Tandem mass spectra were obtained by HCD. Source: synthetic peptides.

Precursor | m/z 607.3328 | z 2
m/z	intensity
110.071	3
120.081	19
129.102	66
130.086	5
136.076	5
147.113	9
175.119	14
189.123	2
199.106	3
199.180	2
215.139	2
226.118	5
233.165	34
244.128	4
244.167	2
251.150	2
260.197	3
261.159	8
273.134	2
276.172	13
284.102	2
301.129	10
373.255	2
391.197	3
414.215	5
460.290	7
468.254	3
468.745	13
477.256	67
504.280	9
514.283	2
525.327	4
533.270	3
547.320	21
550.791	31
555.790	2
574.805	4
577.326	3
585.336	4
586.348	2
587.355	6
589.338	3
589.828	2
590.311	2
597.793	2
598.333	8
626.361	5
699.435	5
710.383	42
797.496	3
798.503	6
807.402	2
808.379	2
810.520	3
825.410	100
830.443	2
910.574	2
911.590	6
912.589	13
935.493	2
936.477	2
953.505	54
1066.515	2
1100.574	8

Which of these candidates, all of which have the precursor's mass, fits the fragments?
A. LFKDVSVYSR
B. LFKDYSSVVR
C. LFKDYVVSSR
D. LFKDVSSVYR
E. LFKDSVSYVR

Option B, LFKDYSSVVR.

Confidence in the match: 99%
Peak assignments: 120.081 = imm. F | 136.076 = imm. Y | 175.119 = y1 | 233.165 = a2 | 244.128 = KD internal | 261.159 = b2 | 276.172 = FK internal | 373.255 = y3 | 391.197 = FKD internal | 460.290 = y4 | 468.254 = y8-H2O++ | 468.745 = y8-NH3++ | 477.256 = y8++ | 504.280 = b4 | 547.320 = y5 | 550.791 = y9++ | 598.333 = p-H2O++ | 710.383 = y6 | 807.402 = y7-H2O | 808.379 = y7-NH3 | 825.410 = y7 | 935.493 = y8-H2O | 936.477 = y8-NH3 | 953.505 = y8 | 1100.574 = y9